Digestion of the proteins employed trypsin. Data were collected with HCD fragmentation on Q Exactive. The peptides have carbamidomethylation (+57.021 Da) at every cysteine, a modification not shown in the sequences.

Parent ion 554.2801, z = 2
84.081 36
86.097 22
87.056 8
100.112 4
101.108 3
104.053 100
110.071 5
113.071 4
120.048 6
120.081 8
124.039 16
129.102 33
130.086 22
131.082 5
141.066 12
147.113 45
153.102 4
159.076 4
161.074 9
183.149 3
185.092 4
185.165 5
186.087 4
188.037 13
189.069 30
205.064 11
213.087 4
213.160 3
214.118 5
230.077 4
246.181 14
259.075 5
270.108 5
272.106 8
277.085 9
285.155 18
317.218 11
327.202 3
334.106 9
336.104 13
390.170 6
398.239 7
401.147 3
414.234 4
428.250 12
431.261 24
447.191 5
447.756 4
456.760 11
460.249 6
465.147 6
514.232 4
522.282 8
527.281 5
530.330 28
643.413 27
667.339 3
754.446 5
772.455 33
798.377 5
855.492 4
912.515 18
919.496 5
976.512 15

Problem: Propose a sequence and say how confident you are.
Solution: {"MGM[Oxidation]ELVNAVK": "near certain"}

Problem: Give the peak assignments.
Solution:
m/z 147.113: y1
m/z 246.181: y2
m/z 317.218: y3
m/z 431.261: y4
m/z 530.330: y5
m/z 643.413: y6
m/z 772.455: y7
m/z 919.496: y8
m/z 460.249: y8(2+)
m/z 976.512: y9
m/z 189.069: b2
m/z 336.104: b3
m/z 465.147: b4
m/z 129.102: y1-18
m/z 130.086: y1-17
m/z 414.234: y4-17
m/z 754.446: y7-18
m/z 855.492: y8-64
m/z 428.250: y8-64(2+)
m/z 912.515: y9-64
m/z 272.106: b3-64
m/z 401.147: b4-64
m/z 514.232: b5-64
m/z 798.377: b8-64
m/z 161.074: a2
m/z 522.282: prec-64(2+)
m/z 185.165: internal-LV-28
m/z 186.087: internal-NA
m/z 205.064: internal-GM[Oxidation]
m/z 213.160: internal-LV
m/z 214.118: internal-VN
m/z 259.075: internal-M[Oxidation]E-18
m/z 277.085: internal-M[Oxidation]E
m/z 285.155: internal-VNA
m/z 327.202: internal-LVN
m/z 334.106: internal-GM[Oxidation]E
m/z 390.170: internal-M[Oxidation]EL
m/z 398.239: internal-LVNA
m/z 447.191: internal-GM[Oxidation]EL
m/z 84.081: immonium K-17
m/z 86.097: immonium L/I
m/z 87.056: immonium N
m/z 101.108: immonium K
m/z 104.053: immonium M

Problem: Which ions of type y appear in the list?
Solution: y1, y2, y3, y4, y5, y6, y7, y8 and y9.

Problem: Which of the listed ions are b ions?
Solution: b2, b3 and b4.

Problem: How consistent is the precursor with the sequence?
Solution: Expected m/z 554.2805; deviation -0.7 ppm.